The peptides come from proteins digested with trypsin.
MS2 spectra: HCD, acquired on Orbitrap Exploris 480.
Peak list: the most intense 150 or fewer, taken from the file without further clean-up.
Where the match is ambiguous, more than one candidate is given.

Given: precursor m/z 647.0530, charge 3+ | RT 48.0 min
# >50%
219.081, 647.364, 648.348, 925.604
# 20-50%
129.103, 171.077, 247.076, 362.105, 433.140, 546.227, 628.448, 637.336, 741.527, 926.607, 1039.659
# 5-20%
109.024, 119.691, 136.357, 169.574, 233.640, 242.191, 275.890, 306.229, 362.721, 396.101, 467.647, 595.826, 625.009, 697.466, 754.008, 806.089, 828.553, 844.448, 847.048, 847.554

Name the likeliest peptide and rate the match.
DMDALILKNPSIALALLK
Estimated probability: 0.99

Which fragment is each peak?
628.45  y6
741.53  y7
828.55  y8
925.60  y9
1039.66  y10
697.47  y13 2+
754.01  y14 2+
847.05  y16 2+
247.08  b2
362.11  b3
433.14  b4
546.23  b5
129.10  y1-H2O
242.19  y2-H2O
219.08  a2
847.55  y16 2+ isotope
926.61  y9 isotope

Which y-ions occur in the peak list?
y6, y7, y8, y9, y10, y13, y14 and y16.

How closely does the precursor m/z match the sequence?
The mass error is +7.6 ppm, as the calculated m/z is 647.0481.

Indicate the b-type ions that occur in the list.
b2, b3, b4 and b5.

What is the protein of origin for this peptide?
CRP/FNR family transcriptional regulator, anaerobic regulatory protein (SAMN02745219_01328, A0A1M6EYD7, Desulfofundulus thermosubterraneus), residues 112 to 129.